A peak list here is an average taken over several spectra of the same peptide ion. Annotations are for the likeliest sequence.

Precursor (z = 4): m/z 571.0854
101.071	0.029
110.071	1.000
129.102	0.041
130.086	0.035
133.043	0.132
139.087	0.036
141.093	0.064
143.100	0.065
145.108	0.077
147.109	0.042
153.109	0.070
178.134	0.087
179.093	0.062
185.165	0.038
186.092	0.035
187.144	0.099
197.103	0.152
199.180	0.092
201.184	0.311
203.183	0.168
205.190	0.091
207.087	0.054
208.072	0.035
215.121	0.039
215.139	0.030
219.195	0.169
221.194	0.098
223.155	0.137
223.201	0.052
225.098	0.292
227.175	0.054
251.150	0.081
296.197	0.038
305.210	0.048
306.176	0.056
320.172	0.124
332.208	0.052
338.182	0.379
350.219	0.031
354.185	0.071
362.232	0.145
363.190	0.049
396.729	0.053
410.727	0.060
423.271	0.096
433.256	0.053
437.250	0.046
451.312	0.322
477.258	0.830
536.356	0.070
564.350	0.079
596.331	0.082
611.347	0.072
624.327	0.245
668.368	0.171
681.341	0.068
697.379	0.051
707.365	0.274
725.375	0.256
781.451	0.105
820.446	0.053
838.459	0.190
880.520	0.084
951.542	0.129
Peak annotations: {"imm(H)": 110.07, "b2": 477.26, "internal LSH": 338.18, "y1": 451.31, "internal SH": 225.10, "b4-H2O": 707.37, "b4": 725.38, "b3": 624.33, "b5": 838.46, "y3": 668.37, "internal SH-CO": 197.10, "b1": 362.23, "internal HI-CO": 223.16, "imm(C(cam))": 133.04, "b6": 951.54, "internal LSH-H2O": 320.17, "y4": 781.45, "internal TI-CO": 187.14, "internal IL-CO": 199.18, "y5": 880.52, "a3": 596.33, "internal HI": 251.15, "y2": 611.35, "y2^2": 306.18, "internal IL": 227.18, "internal SH-H2O": 207.09, "b5-H2O": 820.45, "a4": 697.38, "tag ion": 305.21, "internal SHIV": 437.25, "internal HIV": 350.22, "internal TI": 215.14}
Candidate: (itraq8)-GDFTILLSHIVLGC(cam)K(itraq8)
ID confidence: confident, 99%
Explained intensity: 71%
Bond coverage: 11 of 14
Order taken from the database: L7-I10

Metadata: Organism: Arabidopsis thaliana. Fragmented by HCD.